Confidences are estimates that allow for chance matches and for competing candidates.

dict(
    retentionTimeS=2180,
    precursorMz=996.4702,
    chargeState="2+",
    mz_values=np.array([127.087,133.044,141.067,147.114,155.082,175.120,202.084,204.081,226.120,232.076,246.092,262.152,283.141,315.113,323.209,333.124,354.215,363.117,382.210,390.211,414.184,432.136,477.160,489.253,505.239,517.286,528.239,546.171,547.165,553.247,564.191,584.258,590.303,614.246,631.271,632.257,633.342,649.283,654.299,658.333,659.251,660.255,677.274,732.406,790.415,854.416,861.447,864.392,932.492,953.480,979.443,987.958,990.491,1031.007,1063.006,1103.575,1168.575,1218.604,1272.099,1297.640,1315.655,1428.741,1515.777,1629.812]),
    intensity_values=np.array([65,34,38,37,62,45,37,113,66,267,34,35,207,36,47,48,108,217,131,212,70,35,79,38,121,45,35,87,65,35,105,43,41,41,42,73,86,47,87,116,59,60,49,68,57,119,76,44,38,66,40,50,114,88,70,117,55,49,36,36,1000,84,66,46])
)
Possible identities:
  C(cam)AMNSLPDIEEVKDQSR | 99%
PTMs: carbamidomethylation on C1; Error: +8.5 ppm; Share of listed intensity explained: 62%; Bonds covered: 14 of 16; Source protein: Interferon regulatory factor 1 (IRF1, P10914); Observed mass: 1990.926 Da; Order not fixed by the main ion series: C1-A2, V12-K13
Explained peaks:
a1: 133.044
y1: 175.120
int NS: 202.084
a2: 204.081
b2: 232.076
int MN: 246.092
y2: 262.152
int MNS-H2O: 315.113
int MNS: 333.124
b3: 363.117
y3: 390.211
b4: 477.160
y4: 505.239
b5-NH3: 547.165
b5: 564.191
int PDIEE: 584.258
a6: 649.283
y11^2: 658.333
b6-NH3: 660.255
b6: 677.274
y6: 732.406
y7: 861.447
precursor-NH3^2: 987.958
y8: 990.491
y9: 1103.575
y10: 1218.604
y11-H2O: 1297.640
y11: 1315.655
y12: 1428.741
y13: 1515.777
y14: 1629.812

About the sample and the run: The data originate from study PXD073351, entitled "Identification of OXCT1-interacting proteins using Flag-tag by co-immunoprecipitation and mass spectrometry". The sample is from Homo sapiens. The sample: strain: Huh7; material: cells; extract: Flag immunoprecipitate, in-gel trypsin digest. The digestion used trypsin. Peptides were fragmented with HCD and the spectra were recorded on Q Exactive HF-X.